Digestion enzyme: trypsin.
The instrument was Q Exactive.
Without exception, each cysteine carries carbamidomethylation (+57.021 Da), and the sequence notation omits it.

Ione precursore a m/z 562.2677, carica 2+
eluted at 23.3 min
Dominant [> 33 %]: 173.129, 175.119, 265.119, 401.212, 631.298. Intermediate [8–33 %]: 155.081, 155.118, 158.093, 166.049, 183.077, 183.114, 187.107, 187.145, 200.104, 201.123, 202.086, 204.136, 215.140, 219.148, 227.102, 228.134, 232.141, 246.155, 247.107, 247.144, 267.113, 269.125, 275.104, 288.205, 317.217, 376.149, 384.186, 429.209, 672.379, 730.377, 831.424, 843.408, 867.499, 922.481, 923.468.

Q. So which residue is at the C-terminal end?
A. Arginine, symbol R.

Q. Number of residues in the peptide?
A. A total of 9 residues.

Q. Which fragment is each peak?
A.
ion	m/z
y1	175.119
y3	401.212
y5	631.298
y6	730.377
y7	831.424
y1-17	158.093
y3-17	384.186
b2-18	275.104
b3-18	376.149
a2	265.119
internal-TV-28	173.129
internal-TV-18	183.114
internal-TV	201.123
internal-EP	227.102

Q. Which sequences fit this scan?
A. {"EYTVTEPER": "confident, 99%"}

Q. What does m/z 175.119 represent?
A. At m/z 175.119 the ion is y1, which denotes the last residue (R), charge 1+.